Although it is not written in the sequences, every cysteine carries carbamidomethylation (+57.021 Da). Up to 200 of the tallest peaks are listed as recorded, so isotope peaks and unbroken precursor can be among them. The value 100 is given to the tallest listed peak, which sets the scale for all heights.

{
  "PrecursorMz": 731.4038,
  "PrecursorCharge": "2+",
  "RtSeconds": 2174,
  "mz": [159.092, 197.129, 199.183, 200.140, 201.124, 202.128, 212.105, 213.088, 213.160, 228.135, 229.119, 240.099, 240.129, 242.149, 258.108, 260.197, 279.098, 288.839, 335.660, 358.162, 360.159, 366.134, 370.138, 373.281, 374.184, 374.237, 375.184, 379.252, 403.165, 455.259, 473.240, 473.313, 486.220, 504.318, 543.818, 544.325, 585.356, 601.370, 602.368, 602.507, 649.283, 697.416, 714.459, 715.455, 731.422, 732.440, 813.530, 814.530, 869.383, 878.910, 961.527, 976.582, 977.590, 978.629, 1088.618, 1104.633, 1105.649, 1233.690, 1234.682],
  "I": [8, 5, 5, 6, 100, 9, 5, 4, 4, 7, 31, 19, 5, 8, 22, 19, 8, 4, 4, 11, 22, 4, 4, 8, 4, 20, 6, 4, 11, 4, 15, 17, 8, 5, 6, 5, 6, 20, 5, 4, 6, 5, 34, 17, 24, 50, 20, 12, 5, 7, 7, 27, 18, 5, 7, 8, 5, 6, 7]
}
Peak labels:
260.197 y2 +LK
374.237 y3 +N
473.313 y4 +V
601.370 y5 +Q
714.459 y6 +L
813.530 y7 +V
976.582 y8 +Y
1104.633 y9 +Q
1233.690 y10 +E
229.119 b2 +DI
358.162 b3 +E
486.220 b4 +Q
649.283 b5 +Y
697.416 y6-NH3
201.124 a2
200.140 int QV-CO
213.160 int VL
228.135 int QV
240.099 int EQ-H2O
242.149 int LQ
258.108 int EQ
202.128 a2 iso1
602.368 y5 iso1
715.455 y6 iso1
814.530 y7 iso1
977.590 y8 iso1
Candidates: {"DIEQYVLQVNLK": "confident"}
Mods: none | Error: +3.8 ppm | Share of listed intensity explained: 63% | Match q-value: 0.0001 | Residues the ladder does not order: D1-I2, L11-K12

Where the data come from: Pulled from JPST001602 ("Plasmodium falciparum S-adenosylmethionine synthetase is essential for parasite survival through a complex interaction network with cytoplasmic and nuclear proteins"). Experimental condition: organism: Plasmodium falciparum; strain: NF54; extract: streptavidin pull-down of biotinylated proteins; method: nanoLC-MS/MS Orbitrap Exploris 480 DDA positive mode. Protease for the digest: trypsin. Ions fragmented via HCD.